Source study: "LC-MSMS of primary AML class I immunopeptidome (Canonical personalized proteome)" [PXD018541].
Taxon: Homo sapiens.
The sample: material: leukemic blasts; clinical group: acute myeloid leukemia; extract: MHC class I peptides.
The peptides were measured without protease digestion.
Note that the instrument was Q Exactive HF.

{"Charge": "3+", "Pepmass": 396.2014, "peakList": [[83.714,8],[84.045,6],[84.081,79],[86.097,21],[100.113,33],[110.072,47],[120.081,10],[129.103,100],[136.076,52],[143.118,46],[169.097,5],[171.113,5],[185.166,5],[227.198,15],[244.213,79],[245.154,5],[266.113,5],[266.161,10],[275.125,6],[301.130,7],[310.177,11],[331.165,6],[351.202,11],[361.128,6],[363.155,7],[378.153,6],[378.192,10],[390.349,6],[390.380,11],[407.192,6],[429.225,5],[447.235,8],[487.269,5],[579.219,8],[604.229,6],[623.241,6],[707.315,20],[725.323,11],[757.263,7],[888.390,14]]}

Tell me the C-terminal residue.
Y, tyrosine.

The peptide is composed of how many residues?
It contains 9 residues.

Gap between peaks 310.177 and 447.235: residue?
The match is histidine (H): gap 137.058, residue mass 137.059.

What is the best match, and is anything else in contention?
  AVKYDYHKY, very high, 99%

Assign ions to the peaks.
y_2+ (310.177) | y_3+ (447.235) | y_5+ (725.323) | y_6+ (888.390) | b_2+ (171.113) | y_3-H2O+ (429.225) | y_5-H2O+ (707.315) | a_2+ (143.118) | int. KYD (407.192) | int. YDYH (579.219) | imm(K-NH3) (84.081) | imm(H) (110.072) | imm(Y) (136.076)